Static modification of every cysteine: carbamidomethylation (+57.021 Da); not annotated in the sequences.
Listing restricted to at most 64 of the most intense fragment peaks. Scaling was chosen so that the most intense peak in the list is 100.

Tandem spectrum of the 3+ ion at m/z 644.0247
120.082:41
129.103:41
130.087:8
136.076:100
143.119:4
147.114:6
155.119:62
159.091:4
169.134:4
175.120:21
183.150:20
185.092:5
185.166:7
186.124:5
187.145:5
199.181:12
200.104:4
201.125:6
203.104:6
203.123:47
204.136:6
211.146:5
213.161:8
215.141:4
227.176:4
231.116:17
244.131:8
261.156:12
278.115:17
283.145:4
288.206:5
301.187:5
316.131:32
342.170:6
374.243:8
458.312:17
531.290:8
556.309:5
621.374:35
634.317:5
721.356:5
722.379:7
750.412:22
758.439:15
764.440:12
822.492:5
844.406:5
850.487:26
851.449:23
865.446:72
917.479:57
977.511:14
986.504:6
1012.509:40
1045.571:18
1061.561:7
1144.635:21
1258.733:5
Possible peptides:
* VMTAAAQLVKPVSMELGGK | 0.99
Modifications: none
Molecular formula: C84H148N22O25S2
Calculated monoisotopic mass: 1929.0427 Da
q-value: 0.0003
Measured neutral mass: 1929.052 Da
Residues the ladder does not order: V1-M2, T3-A4, A5-L8, P11-V12, M14-E15
Peak identities: 129.103 is y(1)-H2O, 130.087 is y(1)-NH3, 147.114 is y(1), 186.124 is y(2)-H2O, 203.123 is a(2), 204.136 is y(2), 231.116 is b(2), 244.131 is y(3)-NH3, 261.156 is y(3), 374.243 is y(4), 634.317 is y(6), 721.356 is y(7), 764.440 is y(15)++, 850.487 is y(17)++, 917.479 is y(9), 1045.571 is y(10), 1144.635 is y(11)

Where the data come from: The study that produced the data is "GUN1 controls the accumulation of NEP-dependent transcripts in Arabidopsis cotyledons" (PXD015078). This sample is of Arabidopsis thaliana origin. Conditions of this sample: strain: Col-0; genotype: wild type; material: seedlings (cotyledons); treatment: none (no lincomycin); time: 6 days after sowing; extract: soluble protein fraction. The enzyme used for digestion was trypsin. What were the spectra measured on? Q Exactive.